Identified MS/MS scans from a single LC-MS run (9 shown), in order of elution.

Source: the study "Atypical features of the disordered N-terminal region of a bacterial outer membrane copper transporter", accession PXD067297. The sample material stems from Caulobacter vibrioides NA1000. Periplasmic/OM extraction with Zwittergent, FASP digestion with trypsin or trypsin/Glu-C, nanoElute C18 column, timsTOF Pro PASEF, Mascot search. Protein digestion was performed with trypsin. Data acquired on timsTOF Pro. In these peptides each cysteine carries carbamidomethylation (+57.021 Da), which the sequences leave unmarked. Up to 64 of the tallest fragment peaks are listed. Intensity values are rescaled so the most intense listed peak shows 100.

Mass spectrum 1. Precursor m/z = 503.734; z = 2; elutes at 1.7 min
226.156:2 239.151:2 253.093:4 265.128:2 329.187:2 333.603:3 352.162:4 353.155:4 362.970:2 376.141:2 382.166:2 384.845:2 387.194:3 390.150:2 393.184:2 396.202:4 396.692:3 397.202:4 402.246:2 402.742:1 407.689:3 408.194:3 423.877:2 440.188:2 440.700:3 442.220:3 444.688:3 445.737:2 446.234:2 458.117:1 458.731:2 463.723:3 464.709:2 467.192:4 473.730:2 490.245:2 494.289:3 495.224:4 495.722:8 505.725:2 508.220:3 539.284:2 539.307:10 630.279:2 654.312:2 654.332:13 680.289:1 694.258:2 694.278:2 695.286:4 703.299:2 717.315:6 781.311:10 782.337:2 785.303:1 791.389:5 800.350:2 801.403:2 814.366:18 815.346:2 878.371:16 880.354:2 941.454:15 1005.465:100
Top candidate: KPSGEDM[+15.9949]AR (strong)
Monoisotopic mass: 1005.4549 Da; Intensity explained: 20%; Bond coverage: 5 of 8; Organism: Caulobacter vibrioides; Order taken from the database: G4-E5, M7-R9
Peaks accounted for:
226.156 2 b_2
239.151 2 ?
253.093 4 ?
265.128 2 ?
329.187 2 ?
333.603 3 ?
352.162 4 ?
353.155 4 ?
362.970 2 ?
376.141 2 ?
382.166 2 ?
384.845 2 ?
387.194 3 ?
390.150 2 ?
393.184 2 y_3
396.202 4 ?
396.692 3 ?
397.202 4 ?
402.246 2 ?
402.742 1 ?
407.689 3 ?
408.194 3 ?
423.877 2 ?
440.188 2 ?
440.700 3 ?
442.220 3 ?
444.688 3 ?
445.737 2 ?
446.234 2 ?
458.117 1 ?
458.731 2 ?
463.723 3 ?
464.709 2 ?
467.192 4 ?
473.730 2 ?
490.245 2 ?
494.289 3 ?
495.224 4 precursor-NH3++
495.722 8 ?
505.725 2 ?
508.220 3 y_4
539.284 2 ?
539.307 10 ?
630.279 2 y_6-CH4SO
654.312 2 ?
654.332 13 ?
680.289 1 ?
694.258 2 ?
694.278 2 y_6
695.286 4 ?
703.299 2 ?
717.315 6 y_7-CH4SO
781.311 10 y_7
782.337 2 ?
785.303 1 ?
791.389 5 ?
800.350 2 ?
801.403 2 ?
814.366 18 y_8-CH4SO
815.346 2 ?
878.371 16 y_8
880.354 2 ?
941.454 15 ?
1005.465 100 ?
Apparently also in the isolation window: DVHDHVQR/2 at m/z 503.24, with b_3 352.16, y_3 402.25, y_4 539.31, y_5 654.33, y_6 791.39

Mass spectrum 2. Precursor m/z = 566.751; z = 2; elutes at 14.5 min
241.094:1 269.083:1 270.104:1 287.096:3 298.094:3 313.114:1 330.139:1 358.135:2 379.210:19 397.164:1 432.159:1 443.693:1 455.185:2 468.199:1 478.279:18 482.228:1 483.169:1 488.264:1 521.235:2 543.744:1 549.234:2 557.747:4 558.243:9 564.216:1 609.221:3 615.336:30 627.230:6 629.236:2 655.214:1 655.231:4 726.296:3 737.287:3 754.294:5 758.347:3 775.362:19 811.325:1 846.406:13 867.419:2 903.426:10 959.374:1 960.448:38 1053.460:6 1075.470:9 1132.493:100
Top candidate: GDGGACHVGFR (very strong)
Monoisotopic mass: 1131.4880 Da; Intensity explained: 88%; Bond coverage: 9 of 10; Organism: Caulobacter vibrioides; Order taken from the database: F10-R11
Peaks accounted for:
241.094 1 ?
269.083 1 ?
270.104 1 ?
287.096 3 b_4
298.094 3 ?
313.114 1 ?
330.139 1 a_5
358.135 2 b_5
379.210 19 y_3
397.164 1 internal CHV
432.159 1 ?
443.693 1 ?
455.185 2 ?
468.199 1 ?
478.279 18 y_4
482.228 1 ?
483.169 1 ?
488.264 1 ?
521.235 2 ?
543.744 1 ?
549.234 2 ?
557.747 4 precursor-H2O++
558.243 9 precursor-NH3++
564.216 1 ?
609.221 3 ?
615.336 30 y_5
627.230 6 a_7
629.236 2 ?
655.214 1 ?
655.231 4 b_7
726.296 3 a_8
737.287 3 ?
754.294 5 b_8
758.347 3 y_6-NH3
775.362 19 y_6
811.325 1 b_9
846.406 13 y_7
867.419 2 ?
903.426 10 y_8
959.374 1 ?
960.448 38 y_9
1053.460 6 ?
1075.470 9 y_10
1132.493 100 precursor

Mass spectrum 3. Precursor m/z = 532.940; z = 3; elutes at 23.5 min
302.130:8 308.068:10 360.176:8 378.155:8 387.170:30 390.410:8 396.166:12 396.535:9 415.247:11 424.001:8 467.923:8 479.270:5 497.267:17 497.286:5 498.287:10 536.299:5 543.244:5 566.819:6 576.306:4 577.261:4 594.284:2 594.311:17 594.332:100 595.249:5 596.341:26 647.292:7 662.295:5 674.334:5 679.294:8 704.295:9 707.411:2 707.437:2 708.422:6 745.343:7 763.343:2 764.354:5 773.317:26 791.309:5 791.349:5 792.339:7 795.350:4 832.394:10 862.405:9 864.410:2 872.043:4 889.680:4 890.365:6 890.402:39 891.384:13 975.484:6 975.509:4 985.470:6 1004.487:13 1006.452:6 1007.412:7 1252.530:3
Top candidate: MRDTAESVIPPQPR (strong)
Monoisotopic mass: 1595.8090 Da; Intensity explained: 45%; Bond coverage: 5 of 13; Organism: Caulobacter vibrioides; Order taken from the database: M1-E6, P11-R14
Peaks accounted for:
302.130 8 internal TAE
308.068 10 ?
360.176 8 ?
378.155 8 ?
387.170 30 b_7-H2O++
390.410 8 ?
396.166 12 b_7++
396.535 9 ?
415.247 11 ?
424.001 8 ?
467.923 8 ?
479.270 5 y_4-H2O
497.267 17 ?
497.286 5 y_4
498.287 10 ?
536.299 5 ?
543.244 5 ?
566.819 6 ?
576.306 4 ?
577.261 4 ?
594.284 2 ?
594.311 17 ?
594.332 100 y_5
595.249 5 ?
596.341 26 ?
647.292 7 ?
662.295 5 ?
674.334 5 ?
679.294 8 ?
704.295 9 b_6
707.411 2 y_6
707.437 2 ?
708.422 6 ?
745.343 7 ?
763.343 2 ?
764.354 5 ?
773.317 26 b_7-H2O
791.309 5 ?
791.349 5 b_7
792.339 7 ?
795.350 4 ?
832.394 10 ?
862.405 9 a_8
864.410 2 ?
872.043 4 ?
889.680 4 ?
890.365 6 ?
890.402 39 b_8
891.384 13 ?
975.484 6 ?
975.509 4 ?
985.470 6 b_9-H2O
1004.487 13 ?
1006.452 6 ?
1007.412 7 ?
1252.530 3 ?

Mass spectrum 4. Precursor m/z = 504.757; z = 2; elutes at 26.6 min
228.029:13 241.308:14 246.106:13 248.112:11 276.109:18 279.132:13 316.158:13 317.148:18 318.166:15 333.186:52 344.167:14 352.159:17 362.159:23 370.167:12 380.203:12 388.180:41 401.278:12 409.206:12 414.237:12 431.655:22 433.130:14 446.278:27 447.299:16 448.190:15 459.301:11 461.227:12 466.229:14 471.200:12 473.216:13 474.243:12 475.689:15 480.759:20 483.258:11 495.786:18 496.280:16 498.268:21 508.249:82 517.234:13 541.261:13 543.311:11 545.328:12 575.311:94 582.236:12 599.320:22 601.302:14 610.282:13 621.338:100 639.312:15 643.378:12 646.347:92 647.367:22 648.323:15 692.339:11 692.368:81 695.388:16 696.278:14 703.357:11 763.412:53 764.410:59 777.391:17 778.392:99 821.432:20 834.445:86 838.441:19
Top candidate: SSAAALEGFR (very strong)
Monoisotopic mass: 1007.5036 Da; Intensity explained: 31%; Bond coverage: 5 of 9; Organism: Caulobacter vibrioides; Order taken from the database: E7-R10
Peaks accounted for:
228.029 13 ?
241.308 14 ?
246.106 13 b_3
248.112 11 ?
276.109 18 ?
279.132 13 ?
316.158 13 ?
317.148 18 b_4
318.166 15 ?
333.186 52 ?
344.167 14 ?
352.159 17 ?
362.159 23 ?
370.167 12 b_5-H2O
380.203 12 ?
388.180 41 b_5
401.278 12 ?
409.206 12 y_8-NH3++
414.237 12 ?
431.655 22 ?
433.130 14 ?
446.278 27 ?
447.299 16 ?
448.190 15 ?
459.301 11 ?
461.227 12 ?
466.229 14 ?
471.200 12 ?
473.216 13 ?
474.243 12 ?
475.689 15 ?
480.759 20 ?
483.258 11 b_6-H2O
495.786 18 ?
496.280 16 ?
498.268 21 ?
508.249 82 y_4
517.234 13 ?
541.261 13 ?
543.311 11 ?
545.328 12 ?
575.311 94 ?
582.236 12 ?
599.320 22 ?
601.302 14 ?
610.282 13 ?
621.338 100 y_5
639.312 15 ?
643.378 12 ?
646.347 92 ?
647.367 22 ?
648.323 15 ?
692.339 11 ?
692.368 81 y_6
695.388 16 ?
696.278 14 ?
703.357 11 ?
763.412 53 y_7
764.410 59 ?
777.391 17 ?
778.392 99 ?
821.432 20 ?
834.445 86 y_8
838.441 19 ?
Apparently also in the isolation window: EVMAELTGR/2 at m/z 503.25, with y_3 333.19, y_5 575.31, y_6 646.35, y_7 777.39

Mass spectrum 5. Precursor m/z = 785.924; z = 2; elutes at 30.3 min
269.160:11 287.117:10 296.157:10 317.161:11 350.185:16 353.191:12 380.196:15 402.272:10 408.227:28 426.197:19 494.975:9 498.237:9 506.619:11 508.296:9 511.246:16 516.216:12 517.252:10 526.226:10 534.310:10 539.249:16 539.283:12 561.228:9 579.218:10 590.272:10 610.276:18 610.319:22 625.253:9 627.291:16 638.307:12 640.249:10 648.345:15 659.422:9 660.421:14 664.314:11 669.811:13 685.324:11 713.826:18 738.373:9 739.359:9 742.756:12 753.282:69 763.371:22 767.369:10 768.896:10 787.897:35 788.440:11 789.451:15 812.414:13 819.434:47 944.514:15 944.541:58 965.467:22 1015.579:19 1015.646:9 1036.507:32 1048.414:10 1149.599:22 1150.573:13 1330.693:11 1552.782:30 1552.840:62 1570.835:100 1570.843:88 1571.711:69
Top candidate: QIAENAGVEGSIVVGK (strong)
Monoisotopic mass: 1569.8362 Da; Intensity explained: 19%; Bond coverage: 5 of 15; Organism: Caulobacter vibrioides; Order taken from the database: Q1-N5, G7-V8, G10-I12, V13-K16
Peaks accounted for:
269.160 11 ?
287.117 10 ?
296.157 10 b_3-NH3
317.161 11 ?
350.185 16 ?
353.191 12 ?
380.196 15 ?
402.272 10 y_4
408.227 28 ?
426.197 19 ?
494.975 9 ?
498.237 9 ?
506.619 11 ?
508.296 9 y_11++
511.246 16 ?
516.216 12 ?
517.252 10 ?
526.226 10 ?
534.310 10 ?
539.249 16 b_5-NH3
539.283 12 ?
561.228 9 ?
579.218 10 ?
590.272 10 ?
610.276 18 b_6-NH3
610.319 22 ?
625.253 9 ?
627.291 16 ?
638.307 12 ?
640.249 10 ?
648.345 15 ?
659.422 9 y_7
660.421 14 ?
664.314 11 ?
669.811 13 ?
685.324 11 ?
713.826 18 ?
738.373 9 ?
739.359 9 ?
742.756 12 ?
753.282 69 ?
763.371 22 ?
767.369 10 ?
768.896 10 ?
787.897 35 ?
788.440 11 y_8
789.451 15 ?
812.414 13 ?
819.434 47 ?
944.514 15 ?
944.541 58 y_10
965.467 22 ?
1015.579 19 y_11
1015.646 9 ?
1036.507 32 ?
1048.414 10 ?
1149.599 22 ?
1150.573 13 ?
1330.693 11 ?
1552.782 30 ?
1552.840 62 ?
1570.835 100 ?
1570.843 88 precursor
1571.711 69 ?

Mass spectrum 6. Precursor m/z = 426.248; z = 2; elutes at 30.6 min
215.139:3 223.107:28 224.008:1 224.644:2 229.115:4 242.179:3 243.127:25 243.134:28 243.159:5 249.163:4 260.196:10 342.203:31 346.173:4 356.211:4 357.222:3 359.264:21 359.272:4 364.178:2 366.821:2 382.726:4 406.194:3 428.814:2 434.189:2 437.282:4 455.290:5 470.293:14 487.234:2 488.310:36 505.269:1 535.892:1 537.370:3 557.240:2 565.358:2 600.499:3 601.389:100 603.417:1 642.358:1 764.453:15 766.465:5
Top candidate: SYIEVLK (very strong)
Monoisotopic mass: 850.4800 Da; Intensity explained: 77%; Bond coverage: 5 of 6; Organism: Caulobacter vibrioides; Order taken from the database: L6-K7
Peaks accounted for:
215.139 3 internal IE-CO
223.107 28 a_2
224.008 1 ?
224.644 2 ?
229.115 4 internal EV
242.179 3 ?
243.127 25 ?
243.134 28 internal IE
243.159 5 ?
249.163 4 ?
260.196 10 y_2
342.203 31 internal IEV
346.173 4 b_3-H2O
356.211 4 ?
357.222 3 ?
359.264 21 y_3
359.272 4 ?
364.178 2 ?
366.821 2 ?
382.726 4 y_6++
406.194 3 internal YIE
428.814 2 ?
434.189 2 ?
437.282 4 ?
455.290 5 ?
470.293 14 y_4-H2O
487.234 2 ?
488.310 36 y_4
505.269 1 ?
535.892 1 ?
537.370 3 ?
557.240 2 ?
565.358 2 ?
600.499 3 ?
601.389 100 y_5
603.417 1 ?
642.358 1 ?
764.453 15 y_6
766.465 5 ?

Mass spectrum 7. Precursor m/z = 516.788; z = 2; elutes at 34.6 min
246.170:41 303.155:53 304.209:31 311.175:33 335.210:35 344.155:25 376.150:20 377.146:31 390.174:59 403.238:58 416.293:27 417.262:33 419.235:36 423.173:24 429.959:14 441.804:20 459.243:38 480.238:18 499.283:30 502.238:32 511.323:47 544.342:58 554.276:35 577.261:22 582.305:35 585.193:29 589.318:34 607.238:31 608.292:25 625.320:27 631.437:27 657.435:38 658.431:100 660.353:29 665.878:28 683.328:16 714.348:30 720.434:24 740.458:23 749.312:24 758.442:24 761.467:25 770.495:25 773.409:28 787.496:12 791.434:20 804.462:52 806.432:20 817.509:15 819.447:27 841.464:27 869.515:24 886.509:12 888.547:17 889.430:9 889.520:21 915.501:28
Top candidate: VEM[+15.9949]LGAIGVK (strong)
Monoisotopic mass: 1031.5685 Da; Intensity explained: 13%; Bond coverage: 4 of 9; Organism: Caulobacter vibrioides; Order taken from the database: V1-E2, G5-A6, I7-K10
Peaks accounted for:
246.170 41 ?
303.155 53 ?
304.209 31 ?
311.175 33 ?
335.210 35 ?
344.155 25 ?
376.150 20 b_3
377.146 31 ?
390.174 59 ?
403.238 58 ?
416.293 27 y_4
417.262 33 ?
419.235 36 ?
423.173 24 ?
429.959 14 ?
441.804 20 ?
459.243 38 ?
480.238 18 ?
499.283 30 ?
502.238 32 ?
511.323 47 ?
544.342 58 y_6
554.276 35 ?
577.261 22 ?
582.305 35 ?
585.193 29 ?
589.318 34 ?
607.238 31 ?
608.292 25 ?
625.320 27 ?
631.437 27 ?
657.435 38 y_7
658.431 100 ?
660.353 29 ?
665.878 28 ?
683.328 16 ?
714.348 30 ?
720.434 24 ?
740.458 23 ?
749.312 24 ?
758.442 24 ?
761.467 25 ?
770.495 25 ?
773.409 28 ?
787.496 12 ?
791.434 20 ?
804.462 52 y_8
806.432 20 ?
817.509 15 ?
819.447 27 ?
841.464 27 ?
869.515 24 ?
886.509 12 ?
888.547 17 ?
889.430 9 ?
889.520 21 ?
915.501 28 y_9-H2O

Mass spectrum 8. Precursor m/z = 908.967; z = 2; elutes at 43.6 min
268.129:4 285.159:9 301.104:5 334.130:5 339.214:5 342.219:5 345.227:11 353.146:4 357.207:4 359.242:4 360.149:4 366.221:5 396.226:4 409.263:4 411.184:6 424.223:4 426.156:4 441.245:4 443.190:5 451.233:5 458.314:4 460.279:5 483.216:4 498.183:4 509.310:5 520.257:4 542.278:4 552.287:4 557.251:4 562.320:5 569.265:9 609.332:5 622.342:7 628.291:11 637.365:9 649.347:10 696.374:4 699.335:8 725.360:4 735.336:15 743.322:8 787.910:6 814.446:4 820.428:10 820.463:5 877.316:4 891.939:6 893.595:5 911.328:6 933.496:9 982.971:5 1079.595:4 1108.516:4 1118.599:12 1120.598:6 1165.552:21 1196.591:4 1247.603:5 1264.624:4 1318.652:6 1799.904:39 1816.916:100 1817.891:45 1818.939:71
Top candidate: LNGVDAEANLQAFELGR (strong)
Monoisotopic mass: 1815.9115 Da; Intensity explained: 29%; Bond coverage: 6 of 16; Organism: Caulobacter vibrioides; Order taken from the database: L1-G3, V4-D5, A6-E7, A8-L10, Q11-A12, F13-E14, L15-R17
Peaks accounted for:
268.129 4 b_3-NH3
285.159 9 b_3
301.104 5 ?
334.130 5 ?
339.214 5 ?
342.219 5 ?
345.227 11 y_3
353.146 4 ?
357.207 4 ?
359.242 4 ?
360.149 4 ?
366.221 5 b_4-H2O
396.226 4 ?
409.263 4 ?
411.184 6 ?
424.223 4 ?
426.156 4 ?
441.245 4 ?
443.190 5 ?
451.233 5 ?
458.314 4 ?
460.279 5 ?
483.216 4 ?
498.183 4 ?
509.310 5 ?
520.257 4 ?
542.278 4 ?
552.287 4 b_6-H2O
557.251 4 ?
562.320 5 ?
569.265 9 ?
609.332 5 ?
622.342 7 ?
628.291 11 ?
637.365 9 ?
649.347 10 ?
696.374 4 ?
699.335 8 b_7
725.360 4 ?
735.336 15 ?
743.322 8 ?
787.910 6 ?
814.446 4 ?
820.428 10 y_7
820.463 5 ?
877.316 4 ?
891.939 6 ?
893.595 5 ?
911.328 6 ?
933.496 9 ?
982.971 5 ?
1079.595 4 ?
1108.516 4 b_11-NH3
1118.599 12 y_10
1120.598 6 ?
1165.552 21 ?
1196.591 4 b_12
1247.603 5 ?
1264.624 4 ?
1318.652 6 y_12
1799.904 39 ?
1816.916 100 precursor
1817.891 45 ?
1818.939 71 ?
Apparently also in the isolation window: DLEAQADPFSTDAVALR/2 at m/z 909.95, with y_3 359.24, y_4 458.31, b_6 628.29, b_7 743.32

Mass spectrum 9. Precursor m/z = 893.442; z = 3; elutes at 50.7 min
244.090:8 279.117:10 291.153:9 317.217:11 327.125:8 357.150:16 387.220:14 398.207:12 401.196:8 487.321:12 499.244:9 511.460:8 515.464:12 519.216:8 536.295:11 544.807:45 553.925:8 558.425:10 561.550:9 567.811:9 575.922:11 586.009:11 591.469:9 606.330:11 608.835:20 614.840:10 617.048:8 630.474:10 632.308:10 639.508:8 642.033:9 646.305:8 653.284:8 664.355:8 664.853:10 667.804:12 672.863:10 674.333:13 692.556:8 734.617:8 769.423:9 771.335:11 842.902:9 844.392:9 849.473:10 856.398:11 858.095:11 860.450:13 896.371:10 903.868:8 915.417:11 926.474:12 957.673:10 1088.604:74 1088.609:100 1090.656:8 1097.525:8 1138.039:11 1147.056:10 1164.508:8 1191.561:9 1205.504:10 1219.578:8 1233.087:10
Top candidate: VVSTPCWELFDQQPAAYQAAVIGK (strong)
Monoisotopic mass: 2677.3210 Da; Intensity explained: 35%; Bond coverage: 9 of 23; Organism: Caulobacter vibrioides; Order taken from the database: V1-T4, P5-E8, L9-F10, P14-A16, Y17-A19, A20-V21, I22-K24
Peaks accounted for:
244.090 8 ?
279.117 10 ?
291.153 9 ?
317.217 11 y_3
327.125 8 ?
357.150 16 ?
387.220 14 b_4
398.207 12 ?
401.196 8 ?
487.321 12 y_5
499.244 9 ?
511.460 8 ?
515.464 12 ?
519.216 8 internal FDQQ
536.295 11 y_11-NH3++
544.807 45 y_11++
553.925 8 ?
558.425 10 ?
561.550 9 ?
567.811 9 ?
575.922 11 ?
586.009 11 ?
591.469 9 ?
606.330 11 ?
608.835 20 y_12++
614.840 10 ?
617.048 8 ?
630.474 10 ?
632.308 10 ?
639.508 8 ?
642.033 9 ?
646.305 8 ?
653.284 8 ?
664.355 8 y_13-NH3++
664.853 10 y_13-NH3++ 13C
667.804 12 ?
672.863 10 y_13++
674.333 13 ?
692.556 8 ?
734.617 8 ?
769.423 9 ?
771.335 11 ?
842.902 9 ?
844.392 9 ?
849.473 10 y_8
856.398 11 ?
858.095 11 ?
860.450 13 y_16++
896.371 10 ?
903.868 8 ?
915.417 11 ?
926.474 12 ?
957.673 10 ?
1088.604 74 ?
1088.609 100 y_11
1090.656 8 ?
1097.525 8 ?
1138.039 11 y_20-NH3++
1147.056 10 ?
1164.508 8 ?
1191.561 9 ?
1205.504 10 ?
1219.578 8 b_10
1233.087 10 ?